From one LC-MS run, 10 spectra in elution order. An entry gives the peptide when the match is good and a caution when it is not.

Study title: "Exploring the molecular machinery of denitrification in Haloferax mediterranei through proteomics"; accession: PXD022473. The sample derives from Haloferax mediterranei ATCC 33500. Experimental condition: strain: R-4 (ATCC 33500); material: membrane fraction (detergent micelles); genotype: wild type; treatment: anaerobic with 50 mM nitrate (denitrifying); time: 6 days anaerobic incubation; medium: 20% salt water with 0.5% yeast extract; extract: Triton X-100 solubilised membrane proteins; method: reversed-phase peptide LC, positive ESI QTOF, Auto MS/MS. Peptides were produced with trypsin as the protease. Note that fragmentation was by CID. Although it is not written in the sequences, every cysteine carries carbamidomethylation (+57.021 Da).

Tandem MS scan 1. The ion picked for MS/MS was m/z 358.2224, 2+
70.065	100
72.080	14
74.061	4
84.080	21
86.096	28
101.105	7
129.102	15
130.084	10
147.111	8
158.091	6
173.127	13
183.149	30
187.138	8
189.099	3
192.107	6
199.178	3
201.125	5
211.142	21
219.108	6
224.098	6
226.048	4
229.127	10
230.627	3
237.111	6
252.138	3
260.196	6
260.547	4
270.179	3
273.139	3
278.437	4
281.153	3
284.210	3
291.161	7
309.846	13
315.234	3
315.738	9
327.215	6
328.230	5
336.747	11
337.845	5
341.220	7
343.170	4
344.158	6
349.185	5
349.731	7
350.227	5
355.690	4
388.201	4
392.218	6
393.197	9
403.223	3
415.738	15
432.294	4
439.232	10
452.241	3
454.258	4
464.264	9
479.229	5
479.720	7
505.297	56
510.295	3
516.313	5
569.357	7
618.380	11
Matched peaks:
147.111 y1+
291.161 y3+
392.218 y4+
505.297 y5+
618.380 y6+
211.142 b2+
129.102 y1-H2O+
130.084 y1-NH3+
183.149 a2+
70.065 imm(P)
74.061 imm(T)
84.080 imm(K-NH3)
86.096 imm(L/I)
Matches:
1. PILTSGK, 0.98
Modified residues: none
Molecular formula: C32H58N8O10
Matched intensity: 51%

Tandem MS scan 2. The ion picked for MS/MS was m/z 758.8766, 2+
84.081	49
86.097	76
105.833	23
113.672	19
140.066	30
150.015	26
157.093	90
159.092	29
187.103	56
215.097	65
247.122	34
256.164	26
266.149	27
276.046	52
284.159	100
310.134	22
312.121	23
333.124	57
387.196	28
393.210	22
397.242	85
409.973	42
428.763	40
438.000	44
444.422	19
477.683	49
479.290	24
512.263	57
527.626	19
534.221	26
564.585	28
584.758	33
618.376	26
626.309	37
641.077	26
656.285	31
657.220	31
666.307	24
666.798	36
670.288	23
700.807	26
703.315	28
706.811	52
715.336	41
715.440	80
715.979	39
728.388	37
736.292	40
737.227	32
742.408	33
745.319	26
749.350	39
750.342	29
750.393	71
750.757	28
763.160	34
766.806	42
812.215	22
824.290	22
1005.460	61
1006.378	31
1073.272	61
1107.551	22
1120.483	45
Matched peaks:
1005.460 y11+
1120.483 y12+
284.159 b3+
397.242 b4+
512.263 b5+
626.309 b7+
266.149 b3-H2O+
256.164 a3+
84.081 imm(K-NH3)
86.097 imm(L/I)
Matches:
1. SPVIN[Deamidated]GGMPSTSGSPK, 0.25

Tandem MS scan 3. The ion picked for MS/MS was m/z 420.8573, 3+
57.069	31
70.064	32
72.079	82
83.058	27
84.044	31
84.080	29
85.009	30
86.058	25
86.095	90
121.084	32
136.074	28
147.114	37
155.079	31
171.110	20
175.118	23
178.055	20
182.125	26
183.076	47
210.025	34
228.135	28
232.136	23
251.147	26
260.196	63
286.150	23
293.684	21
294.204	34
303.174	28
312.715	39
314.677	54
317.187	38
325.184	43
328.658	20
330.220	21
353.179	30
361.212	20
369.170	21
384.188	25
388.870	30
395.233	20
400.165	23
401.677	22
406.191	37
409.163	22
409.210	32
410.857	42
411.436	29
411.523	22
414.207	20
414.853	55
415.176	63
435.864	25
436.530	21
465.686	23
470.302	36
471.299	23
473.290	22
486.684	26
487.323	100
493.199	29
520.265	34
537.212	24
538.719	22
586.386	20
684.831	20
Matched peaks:
175.118 y1+
232.136 y2+
303.174 y3+
538.719 y10++
286.150 y3-NH3+
414.207 y4-H2O+
414.853 precursor-H2O+++
415.176 precursor-NH3+++
72.079 imm(V)
84.044 imm(E-H2O)
86.095 imm(L/I)
Matches:
1. LAFGVSDTEAGR + a calcium ion in place of two protons (+37.947 Da) (site open), 0.25

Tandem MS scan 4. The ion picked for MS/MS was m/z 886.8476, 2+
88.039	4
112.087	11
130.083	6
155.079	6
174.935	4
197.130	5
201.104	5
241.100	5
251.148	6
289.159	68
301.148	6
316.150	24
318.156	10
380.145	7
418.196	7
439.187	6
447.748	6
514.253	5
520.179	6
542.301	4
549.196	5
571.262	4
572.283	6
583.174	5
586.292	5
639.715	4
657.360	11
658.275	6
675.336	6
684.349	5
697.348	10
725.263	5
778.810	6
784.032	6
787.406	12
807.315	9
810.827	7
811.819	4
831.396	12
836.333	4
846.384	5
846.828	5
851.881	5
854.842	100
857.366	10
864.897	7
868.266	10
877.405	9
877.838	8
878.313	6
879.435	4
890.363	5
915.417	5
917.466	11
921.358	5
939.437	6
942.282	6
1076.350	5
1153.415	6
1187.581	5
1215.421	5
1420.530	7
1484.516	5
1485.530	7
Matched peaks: none made
Matches: no peptide assigned

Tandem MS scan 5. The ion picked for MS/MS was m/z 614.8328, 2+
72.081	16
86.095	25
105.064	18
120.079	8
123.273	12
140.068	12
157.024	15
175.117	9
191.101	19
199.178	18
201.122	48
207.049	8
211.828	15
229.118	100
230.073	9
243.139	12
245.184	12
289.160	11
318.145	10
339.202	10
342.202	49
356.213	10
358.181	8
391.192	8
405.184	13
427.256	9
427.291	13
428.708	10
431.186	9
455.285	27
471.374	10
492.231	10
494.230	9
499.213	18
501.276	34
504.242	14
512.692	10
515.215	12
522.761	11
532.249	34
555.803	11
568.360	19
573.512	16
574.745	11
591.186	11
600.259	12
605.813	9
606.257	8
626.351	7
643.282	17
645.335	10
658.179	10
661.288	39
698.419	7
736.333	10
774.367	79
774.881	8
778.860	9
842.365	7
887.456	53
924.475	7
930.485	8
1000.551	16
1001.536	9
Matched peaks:
175.117 y1+
289.160 y3+
532.249 y5+
661.288 y6+
774.367 y7+
887.456 y8+
1000.551 y9+
229.118 b2+
342.202 b3+
455.285 b4+
568.360 b5+
515.215 y5-NH3+
643.282 y6-H2O+
201.122 a2+
427.291 a4+
72.081 imm(V)
86.095 imm(L/I)
Matches:
1. VELLLEQN[Deamidated]GGR, 0.95
2. VELLLEQ[Deamidated]NGGR, 0.05
The doubt is over which residue is modified.
Modified residues: deamidation on N8
Molecular formula: C52H89N15O19
Matched intensity: 52%

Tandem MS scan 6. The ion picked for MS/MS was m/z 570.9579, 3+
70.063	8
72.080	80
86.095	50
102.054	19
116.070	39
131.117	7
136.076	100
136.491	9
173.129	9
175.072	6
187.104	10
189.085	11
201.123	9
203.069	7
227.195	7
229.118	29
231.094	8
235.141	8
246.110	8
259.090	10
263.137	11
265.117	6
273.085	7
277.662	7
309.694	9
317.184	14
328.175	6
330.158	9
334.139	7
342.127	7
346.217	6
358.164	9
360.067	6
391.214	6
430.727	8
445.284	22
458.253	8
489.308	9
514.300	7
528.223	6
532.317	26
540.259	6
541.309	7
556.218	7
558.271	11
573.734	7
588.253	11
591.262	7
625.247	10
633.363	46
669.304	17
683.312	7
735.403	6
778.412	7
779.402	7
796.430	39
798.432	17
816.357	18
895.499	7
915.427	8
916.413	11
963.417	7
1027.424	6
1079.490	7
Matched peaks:
346.217 y2+
445.284 y3+
532.317 y4+
633.363 y5+
317.184 y5++
796.430 y6+
895.499 y7+
229.118 b2+
358.164 b3+
588.253 b5+
816.357 b7+
915.427 b8+
514.300 y4-H2O+
778.412 y6-H2O+
779.402 y6-NH3+
669.304 b6-H2O+
201.123 a2+
189.085 int TS
235.141 int VY-CO
259.090 int EE
263.137 int VY
265.117 int YT
72.080 imm(V)
86.095 imm(L/I)
102.054 imm(E)
136.076 imm(Y)
Matches:
1. IDEETVEVYTSVK[Carbamyl]R, 0.90
Modified residues: carbamylation on K13
Molecular formula: C73H119N19O28
Matched intensity: 64%

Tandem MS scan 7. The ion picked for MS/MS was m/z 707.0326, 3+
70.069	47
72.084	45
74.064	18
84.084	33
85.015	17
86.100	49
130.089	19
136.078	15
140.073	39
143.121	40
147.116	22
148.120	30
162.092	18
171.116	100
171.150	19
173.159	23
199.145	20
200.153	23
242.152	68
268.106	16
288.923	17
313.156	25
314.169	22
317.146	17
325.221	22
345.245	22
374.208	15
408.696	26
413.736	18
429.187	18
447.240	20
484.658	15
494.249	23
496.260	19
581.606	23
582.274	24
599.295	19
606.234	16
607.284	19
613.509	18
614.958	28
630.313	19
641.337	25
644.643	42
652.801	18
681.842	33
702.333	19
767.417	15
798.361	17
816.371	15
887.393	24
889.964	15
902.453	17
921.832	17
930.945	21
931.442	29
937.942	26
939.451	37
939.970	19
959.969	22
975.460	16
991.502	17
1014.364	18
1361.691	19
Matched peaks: none made
Matches: unknown

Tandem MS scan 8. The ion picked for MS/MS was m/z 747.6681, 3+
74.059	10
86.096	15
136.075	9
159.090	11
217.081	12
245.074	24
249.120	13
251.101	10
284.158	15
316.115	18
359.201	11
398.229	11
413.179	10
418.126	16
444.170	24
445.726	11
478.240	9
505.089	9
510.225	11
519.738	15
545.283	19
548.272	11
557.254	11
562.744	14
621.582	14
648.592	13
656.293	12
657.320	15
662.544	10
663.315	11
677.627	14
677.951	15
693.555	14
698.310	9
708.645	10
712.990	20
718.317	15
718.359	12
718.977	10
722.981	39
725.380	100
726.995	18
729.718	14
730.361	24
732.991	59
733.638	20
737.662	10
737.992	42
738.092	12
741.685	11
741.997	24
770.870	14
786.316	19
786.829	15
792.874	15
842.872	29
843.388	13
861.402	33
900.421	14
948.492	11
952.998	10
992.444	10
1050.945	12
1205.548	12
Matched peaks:
359.201 y3+
545.283 y4+
730.361 y6+
861.402 y7+
1205.548 y10+
842.872 y14++
245.074 b2+
316.115 b3+
444.170 b4+
557.254 b5+
843.388 y7-H2O+
217.081 a2+
741.997 precursor-NH3+++
86.096 imm(L/I)
159.090 imm(W)
Matches:
1. DEAQILQSESAWMGQWPSR with a sodium ion in place of a proton (+21.982 Da); the site is not settled, 0.90

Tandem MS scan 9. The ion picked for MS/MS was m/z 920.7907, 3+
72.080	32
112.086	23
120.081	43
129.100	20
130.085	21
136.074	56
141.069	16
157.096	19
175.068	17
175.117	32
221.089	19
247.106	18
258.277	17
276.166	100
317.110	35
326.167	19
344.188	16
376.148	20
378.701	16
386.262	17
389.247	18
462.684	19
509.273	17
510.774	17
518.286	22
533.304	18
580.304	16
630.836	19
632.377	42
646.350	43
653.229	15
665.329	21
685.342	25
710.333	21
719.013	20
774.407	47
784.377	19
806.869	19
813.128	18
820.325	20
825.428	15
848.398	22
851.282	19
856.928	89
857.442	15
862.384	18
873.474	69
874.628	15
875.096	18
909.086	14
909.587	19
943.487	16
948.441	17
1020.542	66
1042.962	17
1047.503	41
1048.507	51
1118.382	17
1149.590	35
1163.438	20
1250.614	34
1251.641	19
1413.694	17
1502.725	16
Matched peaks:
175.117 y1+
276.166 y2+
389.247 y3+
518.286 y4+
646.350 y5+
774.407 y6+
873.474 y7+
1020.542 y8+
510.774 y8++
1149.590 y9+
1250.614 y10+
1413.694 y11+
533.304 b4+
632.377 b5+
509.273 b9++
378.701 y6-H2O++
943.487 b8-NH3+
665.329 b13-H2O++
862.384 b16-NH3++
157.096 int VG
317.110 int GGDS
72.080 imm(V)
112.086 imm(R-NH3)
120.081 imm(F)
136.074 imm(Y)
Matches:
1. LTFK[Carbamyl]VNDVGGDSAYTEFVQQELTR, 0.65
2. [Carbamyl]-LTFKVNDVGGDSAYTEFVQQELTR, 0.25
The doubt is over which residue is modified.

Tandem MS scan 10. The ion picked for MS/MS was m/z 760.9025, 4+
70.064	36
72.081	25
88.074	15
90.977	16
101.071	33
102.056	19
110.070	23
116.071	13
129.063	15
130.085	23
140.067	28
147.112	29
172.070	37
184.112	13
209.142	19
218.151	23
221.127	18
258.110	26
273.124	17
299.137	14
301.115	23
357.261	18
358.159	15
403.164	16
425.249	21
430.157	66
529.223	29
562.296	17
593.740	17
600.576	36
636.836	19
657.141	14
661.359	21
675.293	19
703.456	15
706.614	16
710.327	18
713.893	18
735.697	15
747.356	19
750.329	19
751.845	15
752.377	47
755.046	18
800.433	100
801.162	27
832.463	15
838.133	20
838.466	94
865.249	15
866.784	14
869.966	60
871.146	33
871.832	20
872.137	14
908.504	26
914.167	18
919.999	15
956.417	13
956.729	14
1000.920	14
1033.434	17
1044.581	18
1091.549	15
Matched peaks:
147.112 y1+
218.151 y2+
869.966 y16++
1044.581 y19++
800.433 y22+++
838.133 y23+++
871.146 y24+++
914.167 y25+++
172.070 b2+
301.115 b3+
430.157 b4+
529.223 b5+
130.085 y1-NH3+
273.124 a3+
358.159 int EEV
562.296 int PVDIH
70.064 imm(P)
72.081 imm(V)
102.056 imm(E)
110.070 imm(H)
Matches:
1. [Carbamyl]-GAEEVIPVDIHVPGCPPRPEALIYGIAK, 0.40